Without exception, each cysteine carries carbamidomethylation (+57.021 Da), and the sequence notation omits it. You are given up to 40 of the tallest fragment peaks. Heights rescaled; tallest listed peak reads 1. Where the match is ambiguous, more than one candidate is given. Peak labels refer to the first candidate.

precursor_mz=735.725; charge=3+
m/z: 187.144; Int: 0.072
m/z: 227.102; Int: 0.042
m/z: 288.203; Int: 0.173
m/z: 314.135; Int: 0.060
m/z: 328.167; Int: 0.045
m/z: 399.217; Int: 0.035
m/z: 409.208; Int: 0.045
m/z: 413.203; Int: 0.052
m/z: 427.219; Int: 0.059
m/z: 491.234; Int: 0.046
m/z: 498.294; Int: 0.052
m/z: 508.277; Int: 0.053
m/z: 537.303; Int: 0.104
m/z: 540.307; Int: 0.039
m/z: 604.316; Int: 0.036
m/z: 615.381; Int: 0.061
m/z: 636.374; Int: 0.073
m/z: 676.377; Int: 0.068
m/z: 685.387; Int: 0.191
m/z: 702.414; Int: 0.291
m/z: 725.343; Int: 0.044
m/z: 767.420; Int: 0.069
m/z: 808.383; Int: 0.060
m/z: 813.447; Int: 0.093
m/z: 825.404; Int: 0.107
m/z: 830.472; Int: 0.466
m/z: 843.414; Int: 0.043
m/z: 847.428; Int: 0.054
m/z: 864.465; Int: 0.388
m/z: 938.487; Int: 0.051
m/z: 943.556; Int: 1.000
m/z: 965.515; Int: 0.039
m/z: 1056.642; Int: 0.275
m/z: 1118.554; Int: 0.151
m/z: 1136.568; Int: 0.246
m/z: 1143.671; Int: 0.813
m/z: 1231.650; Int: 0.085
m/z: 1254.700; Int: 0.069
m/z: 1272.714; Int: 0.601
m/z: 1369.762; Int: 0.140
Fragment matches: y4+ 537.303 | y5+ +V 636.374 | y6+ +M 767.420 | y7+ +P 864.465 | y8+ +T 965.515 | y10+ +GN 1136.568 | b8+ 843.414 | y7-NH3+ 847.428 | y10-H2O+ 1118.554 | y11-H2O+ 1231.650 | b8-H2O+ 825.404 | b9-H2O+ 938.487 | a2+ 187.144 | PMV internal 328.167 | PMVY internal 491.234 | PMVYL internal 604.316
Rank 1: TIANNVTELIGNTPMVYLNK (90%)
Formula: C97H161N25O31S
Calculated monoisotopic mass: 2204.1511 Da
Matched intensity: 25%
Source protein: Cysteine synthase (A6XGU9)
Protein positions: 15-34
Neutral mass: 2204.153 Da
Specificity: one end was not made by the enzyme
Order not fixed by the main ion series: T1-E8, G11-N12, Y17-K20

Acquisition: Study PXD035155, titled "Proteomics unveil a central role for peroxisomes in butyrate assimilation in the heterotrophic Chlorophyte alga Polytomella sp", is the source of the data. Species of origin: Polytomella sp. SAG 198.80. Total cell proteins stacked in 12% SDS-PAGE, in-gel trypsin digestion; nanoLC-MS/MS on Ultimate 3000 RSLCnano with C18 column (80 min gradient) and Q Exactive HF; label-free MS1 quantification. The enzyme used for digestion was trypsin. These spectra were measured on Q Exactive HF.